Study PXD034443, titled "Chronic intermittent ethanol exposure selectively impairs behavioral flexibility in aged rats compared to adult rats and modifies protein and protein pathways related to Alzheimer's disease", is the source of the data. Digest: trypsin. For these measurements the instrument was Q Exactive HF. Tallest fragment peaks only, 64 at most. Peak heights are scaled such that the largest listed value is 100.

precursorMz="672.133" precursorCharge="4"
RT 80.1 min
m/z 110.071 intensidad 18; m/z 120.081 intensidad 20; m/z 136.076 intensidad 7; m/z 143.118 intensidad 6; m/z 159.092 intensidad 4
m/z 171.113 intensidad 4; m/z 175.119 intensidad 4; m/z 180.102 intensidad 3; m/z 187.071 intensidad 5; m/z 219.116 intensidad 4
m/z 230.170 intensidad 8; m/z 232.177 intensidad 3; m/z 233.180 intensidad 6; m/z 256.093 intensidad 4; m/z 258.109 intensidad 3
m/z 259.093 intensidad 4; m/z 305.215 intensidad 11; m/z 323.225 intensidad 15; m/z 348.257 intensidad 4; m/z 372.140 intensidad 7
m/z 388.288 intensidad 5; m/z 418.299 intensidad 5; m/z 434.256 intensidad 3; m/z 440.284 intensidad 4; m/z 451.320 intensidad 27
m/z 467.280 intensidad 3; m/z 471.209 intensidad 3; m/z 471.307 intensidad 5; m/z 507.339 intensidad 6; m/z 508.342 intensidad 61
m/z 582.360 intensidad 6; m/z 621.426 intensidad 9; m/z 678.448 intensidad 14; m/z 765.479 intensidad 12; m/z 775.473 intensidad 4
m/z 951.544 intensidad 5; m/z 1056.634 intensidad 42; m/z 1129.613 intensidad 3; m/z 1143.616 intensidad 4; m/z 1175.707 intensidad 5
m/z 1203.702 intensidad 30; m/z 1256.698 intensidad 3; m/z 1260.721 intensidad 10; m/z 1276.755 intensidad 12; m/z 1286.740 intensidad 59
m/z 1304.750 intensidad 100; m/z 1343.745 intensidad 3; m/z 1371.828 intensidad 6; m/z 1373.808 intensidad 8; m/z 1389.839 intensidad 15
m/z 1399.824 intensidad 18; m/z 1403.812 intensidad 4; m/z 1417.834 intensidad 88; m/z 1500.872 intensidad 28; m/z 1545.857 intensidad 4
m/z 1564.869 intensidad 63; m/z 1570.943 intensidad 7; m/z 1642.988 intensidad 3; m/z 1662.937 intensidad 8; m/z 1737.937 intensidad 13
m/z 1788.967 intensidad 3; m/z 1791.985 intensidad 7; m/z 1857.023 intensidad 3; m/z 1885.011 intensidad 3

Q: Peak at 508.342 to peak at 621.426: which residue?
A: Measured gap 113.084 versus residue mass 113.084: a match to leucine or isoleucine (L/I).

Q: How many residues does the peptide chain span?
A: Number of residues: 17.

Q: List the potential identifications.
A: [TMTpro]-K[TMTpro]GFDFTLM[Oxidation]VAGESGLGK[TMTpro]
Estimated confidence: near certain

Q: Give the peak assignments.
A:
imm(F)	120.081
internal-VA-CO	143.118
internal-VA	171.113
internal-GE	187.071
internal-AGE	258.109
whole tag	305.215
y1+	451.320
b3++	471.307
y2+	508.342
y3+	621.426
y4+	678.448
y5+	765.479
y7+	951.544
b4+	1056.634
a5+	1175.707
b5+	1203.702
a6+	1276.755
b6-H2O+	1286.740
b6+	1304.750
a7+	1389.839
b7-H2O+	1399.824
b7+	1417.834
b8-CH4SO+	1500.872
b8+	1564.869
b11+	1791.985
y16-CH4SO+	1885.011

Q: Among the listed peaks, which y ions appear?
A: y1, y2, y3, y4, y5 and y7.